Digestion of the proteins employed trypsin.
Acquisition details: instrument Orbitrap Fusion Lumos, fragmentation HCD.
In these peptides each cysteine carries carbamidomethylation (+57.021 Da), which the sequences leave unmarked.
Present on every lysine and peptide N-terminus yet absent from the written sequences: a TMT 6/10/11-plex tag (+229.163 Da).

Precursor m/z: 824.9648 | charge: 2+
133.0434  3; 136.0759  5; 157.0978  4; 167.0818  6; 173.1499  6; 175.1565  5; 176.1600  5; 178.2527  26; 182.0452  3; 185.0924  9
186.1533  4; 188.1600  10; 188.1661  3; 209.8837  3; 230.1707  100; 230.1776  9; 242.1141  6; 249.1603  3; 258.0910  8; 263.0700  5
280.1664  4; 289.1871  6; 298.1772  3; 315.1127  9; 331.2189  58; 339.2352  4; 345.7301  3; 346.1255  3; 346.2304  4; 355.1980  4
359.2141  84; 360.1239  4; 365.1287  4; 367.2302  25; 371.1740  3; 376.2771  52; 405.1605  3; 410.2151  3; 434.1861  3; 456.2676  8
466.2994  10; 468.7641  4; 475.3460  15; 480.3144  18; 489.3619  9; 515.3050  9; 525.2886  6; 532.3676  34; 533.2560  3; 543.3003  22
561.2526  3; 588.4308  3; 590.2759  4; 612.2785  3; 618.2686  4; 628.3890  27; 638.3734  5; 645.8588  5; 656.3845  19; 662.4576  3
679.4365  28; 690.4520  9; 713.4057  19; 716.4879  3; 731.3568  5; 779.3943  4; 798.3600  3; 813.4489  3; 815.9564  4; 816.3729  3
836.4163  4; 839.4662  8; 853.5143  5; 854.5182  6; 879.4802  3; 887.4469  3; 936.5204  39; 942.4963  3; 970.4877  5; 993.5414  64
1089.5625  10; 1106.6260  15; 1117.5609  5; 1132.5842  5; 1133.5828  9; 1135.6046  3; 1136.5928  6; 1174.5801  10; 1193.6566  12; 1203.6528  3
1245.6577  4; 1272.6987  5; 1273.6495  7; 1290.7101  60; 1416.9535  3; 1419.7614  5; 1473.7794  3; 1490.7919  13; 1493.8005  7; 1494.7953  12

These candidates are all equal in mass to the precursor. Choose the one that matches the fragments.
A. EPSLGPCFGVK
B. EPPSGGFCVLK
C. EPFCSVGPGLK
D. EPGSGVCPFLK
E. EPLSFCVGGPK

A - EPSLGPCFGVK.

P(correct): 0.99
Assignments:
133.0434: Imm-C(cam)
157.0978: int(GV)
167.0818: int(PS-H2O)
185.0924: int(PS)
230.1707: tag ion
258.0910: int(PC)
280.1664: int(PSL-H2O)
298.1772: int(PSL)
315.1127: int(GPC)
331.2189: a1
355.1980: int(PSLG)
359.2141: b1
365.1287: int(CFG)
376.2771: y1
405.1605: int(PCF)
456.2676: b2
468.7641: y6(2+)
475.3460: y2
515.3050: a3
525.2886: b3-H2O
532.3676: y3
543.3003: b3
561.2526: int(PCFGV)
628.3890: a4
638.3734: b4-H2O
645.8588: y10(2+)
656.3845: b4
679.4365: y4
713.4057: b5
815.9564: precursor-H2O(2+)
839.4662: y5
936.5204: y6
942.4963: a7
970.4877: b7
993.5414: y7
1089.5625: a8
1106.6260: y8
1117.5609: b8
1174.5801: b9
1193.6566: y9
1245.6577: a10
1272.6987: y10-H2O
1273.6495: b10
1290.7101: y10